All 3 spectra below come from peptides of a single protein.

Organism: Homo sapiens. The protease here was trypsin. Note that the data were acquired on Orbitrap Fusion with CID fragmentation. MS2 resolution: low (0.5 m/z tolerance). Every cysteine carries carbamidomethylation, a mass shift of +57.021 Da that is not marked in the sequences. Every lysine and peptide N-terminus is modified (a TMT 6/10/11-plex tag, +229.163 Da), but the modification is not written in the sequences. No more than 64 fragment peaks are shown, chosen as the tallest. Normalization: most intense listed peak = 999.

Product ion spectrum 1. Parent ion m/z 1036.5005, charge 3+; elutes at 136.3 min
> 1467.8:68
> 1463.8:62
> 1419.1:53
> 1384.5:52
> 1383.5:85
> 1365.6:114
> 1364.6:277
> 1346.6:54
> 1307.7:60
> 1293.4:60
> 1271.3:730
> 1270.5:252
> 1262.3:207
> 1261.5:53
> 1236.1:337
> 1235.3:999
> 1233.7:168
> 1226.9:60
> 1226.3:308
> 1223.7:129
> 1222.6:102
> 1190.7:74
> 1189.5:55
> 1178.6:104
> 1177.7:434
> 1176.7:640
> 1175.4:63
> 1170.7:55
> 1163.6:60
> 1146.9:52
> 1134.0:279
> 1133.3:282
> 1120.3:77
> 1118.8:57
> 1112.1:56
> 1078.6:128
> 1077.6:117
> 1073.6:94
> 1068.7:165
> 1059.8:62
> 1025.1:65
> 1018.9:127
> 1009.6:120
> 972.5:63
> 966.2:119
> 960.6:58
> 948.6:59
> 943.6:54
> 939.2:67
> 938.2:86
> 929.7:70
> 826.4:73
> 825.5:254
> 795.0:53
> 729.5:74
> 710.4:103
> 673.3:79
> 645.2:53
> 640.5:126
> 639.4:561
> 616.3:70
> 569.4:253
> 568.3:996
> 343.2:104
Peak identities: 343.2 y3, 568.3 y5, 569.4 y5 isotope, 639.4 y6, 640.5 y6 isotope, 710.4 y7, 825.5 y8, 826.4 y8 isotope, 938.2 y17²⁺, 948.6 b6, 960.6 b15²⁺, 966.2 y18²⁺, 972.5 y9, 1068.7 b17²⁺, 1073.6 y10, 1077.6 b7, 1133.3 b18-H2O²⁺, 1176.7 b8, 1177.7 b8 isotope, 1190.7 b19-H2O²⁺, 1226.3 b20-H2O²⁺, 1233.7 b9, 1235.3 b20²⁺, 1270.5 b21²⁺, 1383.5 y25²⁺ or b23²⁺
Top candidate: LFITDEEVGPEETETDTFDAAPQPAR (prob. 99%)

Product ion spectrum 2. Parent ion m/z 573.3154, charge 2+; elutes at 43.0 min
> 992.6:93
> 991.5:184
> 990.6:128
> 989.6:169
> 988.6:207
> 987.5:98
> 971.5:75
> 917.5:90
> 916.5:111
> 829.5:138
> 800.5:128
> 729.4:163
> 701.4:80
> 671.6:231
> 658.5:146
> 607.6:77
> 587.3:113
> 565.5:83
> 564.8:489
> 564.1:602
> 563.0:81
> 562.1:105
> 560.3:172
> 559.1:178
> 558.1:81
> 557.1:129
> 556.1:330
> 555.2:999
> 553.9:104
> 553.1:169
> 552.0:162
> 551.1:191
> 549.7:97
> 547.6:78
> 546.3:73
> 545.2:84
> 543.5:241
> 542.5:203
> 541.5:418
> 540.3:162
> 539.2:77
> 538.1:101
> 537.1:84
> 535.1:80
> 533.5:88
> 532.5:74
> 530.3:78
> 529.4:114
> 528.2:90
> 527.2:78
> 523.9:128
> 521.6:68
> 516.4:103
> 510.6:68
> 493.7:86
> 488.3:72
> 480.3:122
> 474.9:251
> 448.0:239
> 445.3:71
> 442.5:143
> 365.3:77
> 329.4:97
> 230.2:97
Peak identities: 445.3 b3, 516.4 b4, 564.1 precursor-H2O²⁺, 587.3 b5, 658.5 b6, 701.4 y9, 729.4 b7, 800.5 b8, 829.5 y11, 971.5 b11
Top candidate: SGAAAAAAGGGR (prob. 99%)

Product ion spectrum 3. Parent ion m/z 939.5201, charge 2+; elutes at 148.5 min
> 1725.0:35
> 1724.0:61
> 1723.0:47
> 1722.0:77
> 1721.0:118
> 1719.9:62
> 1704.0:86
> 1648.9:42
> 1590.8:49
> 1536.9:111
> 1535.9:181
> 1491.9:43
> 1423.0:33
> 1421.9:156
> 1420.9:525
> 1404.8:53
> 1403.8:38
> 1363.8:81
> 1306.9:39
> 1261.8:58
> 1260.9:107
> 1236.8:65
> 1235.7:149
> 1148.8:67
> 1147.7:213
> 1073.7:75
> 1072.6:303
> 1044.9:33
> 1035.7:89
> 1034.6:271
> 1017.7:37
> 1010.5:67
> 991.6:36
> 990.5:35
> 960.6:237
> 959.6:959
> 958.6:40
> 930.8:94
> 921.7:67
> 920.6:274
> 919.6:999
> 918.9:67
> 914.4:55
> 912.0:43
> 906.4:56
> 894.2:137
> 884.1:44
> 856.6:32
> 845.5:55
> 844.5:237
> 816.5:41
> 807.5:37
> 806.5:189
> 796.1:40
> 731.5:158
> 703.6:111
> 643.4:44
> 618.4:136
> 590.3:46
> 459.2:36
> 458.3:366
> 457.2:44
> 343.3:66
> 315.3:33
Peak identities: 315.3 a1, 343.3 b1, 458.3 b2, 459.2 b2 isotope, 590.3 a3, 618.4 b3, 643.4 y5, 703.6 a4, 731.5 b4, 806.5 y6, 807.5 y6 isotope, 816.5 a5, 844.5 b5, 845.5 b5 isotope, 919.6 y7, 920.6 y7 isotope, 930.8 precursor-H2O²⁺, 959.6 b6, 960.6 b6 isotope, 1017.7 y8-NH3, 1034.6 y8, 1035.7 y8 isotope, 1072.6 b7, 1073.7 b7 isotope, 1147.7 y9, 1148.8 y9 isotope, 1235.7 b8, 1236.8 b8 isotope, 1260.9 y10, 1261.8 y10 isotope, 1363.8 b9, 1403.8 y11-NH3, 1420.9 y11, 1421.9 y11 isotope, 1491.9 b10, 1535.9 y12, 1536.9 y12 isotope, 1590.8 b11, 1704.0 b12
Top candidate: LDCLLDIYQQVLR (prob. 99%)

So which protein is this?
Potassium voltage-gated channel subfamily KQT member 5 (KCNQ5, Q9NR82).

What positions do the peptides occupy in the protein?
SGAAAAAAGGGR (20-31), LDCLLDIYQQVLR (620-632), LFITDEEVGPEETETDTFDAAPQPAR (869-894).

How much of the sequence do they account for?
Coverage by residue: 51 of 932 (5%).